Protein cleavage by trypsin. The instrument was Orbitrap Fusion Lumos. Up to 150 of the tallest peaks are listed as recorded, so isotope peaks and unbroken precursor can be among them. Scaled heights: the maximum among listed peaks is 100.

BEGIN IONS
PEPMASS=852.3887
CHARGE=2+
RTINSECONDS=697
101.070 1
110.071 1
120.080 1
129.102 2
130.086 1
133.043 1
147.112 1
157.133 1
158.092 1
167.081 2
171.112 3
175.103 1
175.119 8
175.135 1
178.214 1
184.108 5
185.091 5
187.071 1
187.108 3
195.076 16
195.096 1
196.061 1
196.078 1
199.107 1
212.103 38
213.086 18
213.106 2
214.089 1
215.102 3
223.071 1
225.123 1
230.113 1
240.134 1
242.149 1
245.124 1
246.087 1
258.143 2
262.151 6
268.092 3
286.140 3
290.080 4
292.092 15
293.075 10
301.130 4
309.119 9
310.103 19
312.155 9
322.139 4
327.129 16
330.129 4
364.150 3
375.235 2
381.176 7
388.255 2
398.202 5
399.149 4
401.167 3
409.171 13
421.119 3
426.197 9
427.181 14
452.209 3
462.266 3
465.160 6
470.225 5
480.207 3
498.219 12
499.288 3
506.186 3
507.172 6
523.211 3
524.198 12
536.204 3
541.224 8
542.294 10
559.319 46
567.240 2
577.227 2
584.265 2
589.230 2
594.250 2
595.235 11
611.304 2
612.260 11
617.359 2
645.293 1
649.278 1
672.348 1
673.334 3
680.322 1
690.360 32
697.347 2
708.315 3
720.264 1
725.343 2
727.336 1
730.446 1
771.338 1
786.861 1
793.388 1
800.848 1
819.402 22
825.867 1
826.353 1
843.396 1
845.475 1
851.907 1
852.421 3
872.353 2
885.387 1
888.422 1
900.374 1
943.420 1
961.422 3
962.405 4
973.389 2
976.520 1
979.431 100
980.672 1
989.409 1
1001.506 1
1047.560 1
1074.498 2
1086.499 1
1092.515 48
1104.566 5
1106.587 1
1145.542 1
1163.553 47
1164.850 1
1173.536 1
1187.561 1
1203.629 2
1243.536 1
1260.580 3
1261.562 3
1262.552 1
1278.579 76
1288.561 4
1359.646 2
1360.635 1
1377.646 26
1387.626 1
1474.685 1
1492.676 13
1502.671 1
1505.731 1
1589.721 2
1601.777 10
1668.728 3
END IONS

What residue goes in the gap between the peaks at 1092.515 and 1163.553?
The distance between the peaks is 71.038, which fits the residue mass of alanine (A), 71.037.

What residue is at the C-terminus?
Arginine, R.

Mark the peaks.
133.043 is immonium C(cam), 158.092 is y1-NH3, 167.081 is int. PS-H2O, 175.119 is y1, 184.108 is a2, 185.091 is int. PS, 187.071 is int. DA, 187.108 is int. DV-CO, 195.076 is b2-NH3, 196.078 is b2-NH3 isotope, 212.103 is b2, 213.086 is int. PD, 213.106 is b2 isotope, 214.089 is int. PD isotope, 215.102 is int. DV, 245.124 is y2-NH3, 262.151 is y2, 286.140 is int. VDA, 290.080 is int. C[Carbamidomethyl]E, 309.119 is b3-H2O, 310.103 is b3-NH3, 312.155 is int. PDV, 327.129 is b3, 330.129 is int. DVD, 375.235 is y3, 398.202 is a4, 401.167 is int. DVDA, 409.171 is b4-NH3, 421.119 is int. C[Carbamidomethyl]EM, 426.197 is b4, 427.181 is int. PDVD, 462.266 is y4, 498.219 is int. PDVDA, 523.211 is b5-H2O, 524.198 is b5-NH3, 541.224 is b5, 542.294 is y5-NH3, 559.319 is y5, 584.265 is a6, 594.250 is b6-H2O, 595.235 is b6-NH3, 611.304 is int. PDVDAI, 612.260 is b6, 672.348 is y6-H2O, 673.334 is y6-NH3, 680.322 is y12-H2O²⁺, 690.360 is y6, 697.347 is a7, 708.315 is b7-NH3, 725.343 is b7, 786.861 is y14-NH3²⁺, 819.402 is y7, 961.422 is y8-H2O, 962.405 is y8-NH3, 979.431 is y8, 1074.498 is y9-H2O, 1092.515 is y9, 1145.542 is y10-H2O, 1163.553 is y10, 1261.562 is y11-NH3, 1278.579 is y11, 1359.646 is y12-H2O, 1377.646 is y12, 1492.676 is y13, 1589.721 is y14

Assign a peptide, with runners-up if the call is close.
NPDVDAIC[Carbamidomethyl]EMPSLSR, confident, 99%

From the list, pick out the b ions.
b2, b3, b4, b5, b6 and b7.

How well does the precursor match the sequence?
That is an error of -1.5 ppm, since the calculated m/z is 852.3900.